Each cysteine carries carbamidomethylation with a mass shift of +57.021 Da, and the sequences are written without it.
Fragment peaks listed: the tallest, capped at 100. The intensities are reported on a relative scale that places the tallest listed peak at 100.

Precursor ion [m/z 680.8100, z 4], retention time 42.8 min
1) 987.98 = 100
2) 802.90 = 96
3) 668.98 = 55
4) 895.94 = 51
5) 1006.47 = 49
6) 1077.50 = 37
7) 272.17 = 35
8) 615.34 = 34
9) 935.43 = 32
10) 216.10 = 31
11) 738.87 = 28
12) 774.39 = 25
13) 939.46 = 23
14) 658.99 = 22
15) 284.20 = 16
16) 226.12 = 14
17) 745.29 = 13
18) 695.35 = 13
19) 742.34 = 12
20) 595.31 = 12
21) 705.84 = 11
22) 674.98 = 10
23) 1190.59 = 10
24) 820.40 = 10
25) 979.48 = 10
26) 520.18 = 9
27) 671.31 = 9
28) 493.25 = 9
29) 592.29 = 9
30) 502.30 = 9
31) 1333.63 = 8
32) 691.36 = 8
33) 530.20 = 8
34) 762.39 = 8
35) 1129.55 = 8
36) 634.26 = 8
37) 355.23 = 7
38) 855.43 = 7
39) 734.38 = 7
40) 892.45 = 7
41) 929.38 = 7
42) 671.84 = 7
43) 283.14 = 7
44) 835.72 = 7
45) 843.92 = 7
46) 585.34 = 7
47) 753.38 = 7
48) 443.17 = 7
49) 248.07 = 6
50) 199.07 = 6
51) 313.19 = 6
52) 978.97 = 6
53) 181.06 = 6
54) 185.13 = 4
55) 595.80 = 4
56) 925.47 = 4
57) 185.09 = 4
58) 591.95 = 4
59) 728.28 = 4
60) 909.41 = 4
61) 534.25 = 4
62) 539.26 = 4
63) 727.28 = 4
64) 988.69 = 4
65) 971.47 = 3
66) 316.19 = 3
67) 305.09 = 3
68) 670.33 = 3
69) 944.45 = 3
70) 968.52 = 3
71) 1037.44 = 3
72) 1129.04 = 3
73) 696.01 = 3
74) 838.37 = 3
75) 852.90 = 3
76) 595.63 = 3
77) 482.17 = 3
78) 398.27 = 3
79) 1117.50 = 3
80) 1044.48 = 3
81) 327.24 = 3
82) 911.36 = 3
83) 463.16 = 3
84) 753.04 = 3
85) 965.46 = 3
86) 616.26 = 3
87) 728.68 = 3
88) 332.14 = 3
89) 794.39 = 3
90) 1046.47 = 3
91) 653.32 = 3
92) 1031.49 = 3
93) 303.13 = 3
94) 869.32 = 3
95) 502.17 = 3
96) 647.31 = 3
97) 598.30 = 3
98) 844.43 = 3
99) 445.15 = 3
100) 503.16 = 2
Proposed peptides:
  SQSCGPQPSWGASCPELRPHVEPR as its M+1 isotope [highly likely, 90%]
Modifications: only the fixed ones
Elemental formula: C114H175N37O37S2
Matched intensity: 53%
Cleavages seen: 13 of 23
Protein: Keratinocyte proline-rich protein (KPRP, Q5T749)
Residues: 354-377
Protein's organism: Homo sapiens
Neutral mass: 2719.211 Da (M+1 peak)
Residues whose order the peaks leave open: S1-Q2, P6-Q7, S13-C14, P15-E16, L17-E22, P23-R24
Annotation: y(2) 272.17 | y(8)²⁺ 502.30 | y(10)²⁺ 615.34 | y(12)²⁺ 738.87 | y(13)²⁺ 774.39 | y(14)²⁺ 802.90 | y(15)²⁺ 895.94 | y(16)²⁺ 939.46 | y(17)²⁺ 987.98 | y(17)³⁺ 658.99 | y(20)²⁺ 1129.04 | y(20)³⁺ 753.04 | b(2) 216.10 | b(3) 303.13 | b(4) 463.16 | b(5) 520.18 | b(7) 745.29 | b(9) 929.38 | y(14)-NH3²⁺ 794.39 | y(17)-H2O²⁺ 978.97 | y(17)-NH3²⁺ 979.48 | b(2)-NH3 199.07 | b(5)-H2O 502.17 | b(5)-NH3 503.16 | b(7)-H2O 727.28 | b(9)-H2O 911.36 | internal PS 185.09 | internal PQ 226.12 | internal SC 248.07 | internal GPQ 283.14 | internal SCG 305.09 | internal CGPQ 443.17 | y(20)³⁺ iso1 753.38 | y(20)²⁺ iso1 1129.55

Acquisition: The sample under study is from Homo sapiens. Recorded for this sample: material: exosomes (extracellular vesicles) from AML blasts; clinical group: acute myeloid leukemia; method: LC-MS/MS, Q Exactive. Digest: trypsin. Ions fragmented via HCD.